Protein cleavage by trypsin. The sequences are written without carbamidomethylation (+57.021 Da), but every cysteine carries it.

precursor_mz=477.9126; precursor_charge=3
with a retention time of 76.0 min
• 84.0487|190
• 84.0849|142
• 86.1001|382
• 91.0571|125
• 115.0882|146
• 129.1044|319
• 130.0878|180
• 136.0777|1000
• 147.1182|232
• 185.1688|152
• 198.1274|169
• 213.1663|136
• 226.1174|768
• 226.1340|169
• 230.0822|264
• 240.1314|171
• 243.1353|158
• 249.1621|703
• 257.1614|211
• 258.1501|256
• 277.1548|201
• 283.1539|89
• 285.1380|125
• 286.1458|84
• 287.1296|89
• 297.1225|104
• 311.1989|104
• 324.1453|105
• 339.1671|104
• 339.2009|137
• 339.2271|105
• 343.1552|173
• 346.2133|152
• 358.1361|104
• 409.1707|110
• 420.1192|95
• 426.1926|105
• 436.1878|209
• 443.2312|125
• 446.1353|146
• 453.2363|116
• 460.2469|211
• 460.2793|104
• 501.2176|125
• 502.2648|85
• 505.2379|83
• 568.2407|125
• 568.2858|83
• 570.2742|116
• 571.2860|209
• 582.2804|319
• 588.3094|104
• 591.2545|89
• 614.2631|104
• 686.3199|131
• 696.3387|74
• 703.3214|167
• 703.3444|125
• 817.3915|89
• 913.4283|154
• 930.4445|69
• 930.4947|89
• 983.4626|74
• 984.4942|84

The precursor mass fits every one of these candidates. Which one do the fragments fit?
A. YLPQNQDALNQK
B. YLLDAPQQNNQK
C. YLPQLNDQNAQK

Final answer: C, YLPQLNDQNAQK. The number of matched b and y ions is 3 for A, 1 for B and 7 for C.

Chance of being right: 99%
What each peak is: 130.0878 y1-NH3+ | 136.0777 imm(Y) | 249.1621 a2+ | 257.1614 y2-H2O+ | 277.1548 b2+ | 286.1458 y5-NH3++ | 339.2009 LPQ internal | 346.2133 y3+ | 358.1361 NDQ internal | 443.2312 y4-NH3+ | 460.2469 y4+ | 502.2648 b4+ | 571.2860 y5-NH3+ | 588.3094 y5+ | 686.3199 y6-NH3+ | 703.3444 y6+ | 817.3915 y7+ | 913.4283 y8-NH3+